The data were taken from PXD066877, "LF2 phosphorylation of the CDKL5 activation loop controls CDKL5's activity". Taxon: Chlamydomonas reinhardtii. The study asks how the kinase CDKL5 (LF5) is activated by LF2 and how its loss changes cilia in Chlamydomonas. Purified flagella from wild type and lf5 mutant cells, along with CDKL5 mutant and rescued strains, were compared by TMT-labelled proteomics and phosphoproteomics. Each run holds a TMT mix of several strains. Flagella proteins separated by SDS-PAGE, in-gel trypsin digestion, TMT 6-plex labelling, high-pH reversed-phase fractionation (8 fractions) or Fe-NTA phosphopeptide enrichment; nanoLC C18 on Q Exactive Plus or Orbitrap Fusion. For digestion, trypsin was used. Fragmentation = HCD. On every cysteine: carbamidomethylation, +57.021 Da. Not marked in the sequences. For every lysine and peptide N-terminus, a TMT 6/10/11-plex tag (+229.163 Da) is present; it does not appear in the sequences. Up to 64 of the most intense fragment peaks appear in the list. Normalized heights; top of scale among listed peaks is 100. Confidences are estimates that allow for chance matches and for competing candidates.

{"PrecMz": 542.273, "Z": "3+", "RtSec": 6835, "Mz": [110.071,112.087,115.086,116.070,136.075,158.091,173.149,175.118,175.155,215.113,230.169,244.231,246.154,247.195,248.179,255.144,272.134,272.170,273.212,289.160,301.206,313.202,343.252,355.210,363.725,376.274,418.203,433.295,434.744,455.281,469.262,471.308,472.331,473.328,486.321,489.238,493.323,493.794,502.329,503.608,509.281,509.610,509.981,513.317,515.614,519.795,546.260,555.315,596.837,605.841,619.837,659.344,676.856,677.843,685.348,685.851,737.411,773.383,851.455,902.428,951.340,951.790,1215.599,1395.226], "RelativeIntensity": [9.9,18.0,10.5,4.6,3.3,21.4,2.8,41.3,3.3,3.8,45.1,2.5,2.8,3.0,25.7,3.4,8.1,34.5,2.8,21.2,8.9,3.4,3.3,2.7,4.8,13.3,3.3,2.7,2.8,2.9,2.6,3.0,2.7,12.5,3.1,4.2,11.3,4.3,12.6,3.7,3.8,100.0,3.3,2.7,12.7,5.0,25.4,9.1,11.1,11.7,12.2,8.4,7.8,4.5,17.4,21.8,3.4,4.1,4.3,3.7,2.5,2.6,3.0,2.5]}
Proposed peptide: LGS[+79.9663]RENLGAEGGR
P(correct): 0.99
Theoretical neutral mass: 1623.7933 Da
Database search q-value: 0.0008
From protein: Peptidase M14 domain-containing protein (CHLRE_13g572850v5, A0A2K3CZS5)
Position in protein: 8-20
Species: Chlamydomonas reinhardtii
Measured neutral mass: 1623.797 Da
Order not shown by the fragments: G2-R4
What each peak is: 112.087 -> imm. R-NH3 | 158.091 -> y1-NH3 | 175.118 -> y1 | 215.113 -> y2-NH3 | 230.169 -> intact tag | 272.134 -> y3-NH3 | 289.160 -> y3 | 313.202 -> b4-H3PO4^2 | 343.252 -> b1 | 418.203 -> y4 | 434.744 -> b6-H3PO4^2 | 489.238 -> y5 | 509.610 -> precursor-H3PO4^3 | 519.795 -> b8-H3PO4^2 | 546.260 -> y6 | 555.315 -> b9-H3PO4^2 | 619.837 -> b10-H3PO4^2 | 659.344 -> y7 | 676.856 -> b12-H3PO4^2 | 773.383 -> y8 | 902.428 -> y9